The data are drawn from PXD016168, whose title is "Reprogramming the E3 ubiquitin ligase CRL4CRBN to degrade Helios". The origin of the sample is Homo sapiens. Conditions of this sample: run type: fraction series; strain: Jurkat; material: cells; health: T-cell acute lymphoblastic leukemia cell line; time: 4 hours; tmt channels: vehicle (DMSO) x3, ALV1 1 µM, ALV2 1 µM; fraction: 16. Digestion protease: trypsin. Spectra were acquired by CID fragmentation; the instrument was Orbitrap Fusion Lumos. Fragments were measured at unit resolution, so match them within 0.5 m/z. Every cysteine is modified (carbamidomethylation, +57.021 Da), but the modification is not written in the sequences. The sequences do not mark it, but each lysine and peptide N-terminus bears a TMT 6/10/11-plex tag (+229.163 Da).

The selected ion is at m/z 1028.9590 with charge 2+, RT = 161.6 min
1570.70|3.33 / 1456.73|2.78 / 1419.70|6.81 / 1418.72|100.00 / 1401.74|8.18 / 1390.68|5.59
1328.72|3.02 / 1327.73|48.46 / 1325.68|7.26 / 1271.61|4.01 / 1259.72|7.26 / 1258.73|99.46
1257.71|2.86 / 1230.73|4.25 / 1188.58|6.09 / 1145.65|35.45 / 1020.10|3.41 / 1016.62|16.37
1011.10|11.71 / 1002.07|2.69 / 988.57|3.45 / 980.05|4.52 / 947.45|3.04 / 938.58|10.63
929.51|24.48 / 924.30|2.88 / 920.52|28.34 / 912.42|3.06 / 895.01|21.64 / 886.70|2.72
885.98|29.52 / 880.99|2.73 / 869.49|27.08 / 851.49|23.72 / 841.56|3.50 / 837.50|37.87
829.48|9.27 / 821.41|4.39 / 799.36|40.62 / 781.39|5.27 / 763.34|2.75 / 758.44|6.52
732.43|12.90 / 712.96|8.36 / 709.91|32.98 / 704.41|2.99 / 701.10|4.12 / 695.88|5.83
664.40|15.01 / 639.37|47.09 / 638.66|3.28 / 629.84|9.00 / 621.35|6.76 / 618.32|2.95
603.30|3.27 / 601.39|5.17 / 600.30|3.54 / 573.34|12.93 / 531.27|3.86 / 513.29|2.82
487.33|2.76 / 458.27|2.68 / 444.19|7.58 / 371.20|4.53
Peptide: QENMHFEICPWSSY (prob. 0.99)
Error: +0.6 ppm; Explained intensity: 72%; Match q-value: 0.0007; Order not shown by the fragments: Q1-E2, P10-S12
What each peak is:
ion	m/z
b2	487.33
a3 or b7(2+)	573.34
b3	601.39
y5-H2O	621.35
b8(2+)	629.84
y5	639.37
a4	704.41
b9(2+)	709.91
b4	732.43
y6-H2O	781.39
y6	799.36
b5-H2O	851.49
b5	869.49
b12-H2O(2+)	885.98
b12(2+)	895.01
y7	912.42
b13-H2O(2+)	929.51
b13(2+)	938.58
a6	988.57
b6	1016.62
precursor-H2O(2+)	1020.10
b7	1145.65
y9	1188.58
a8	1230.73
b8	1258.73
b8+i	1259.72
y10	1325.68
a9	1390.68
b9-NH3	1401.74
b9	1418.72
b9+i	1419.70
y11	1456.73
y12	1570.70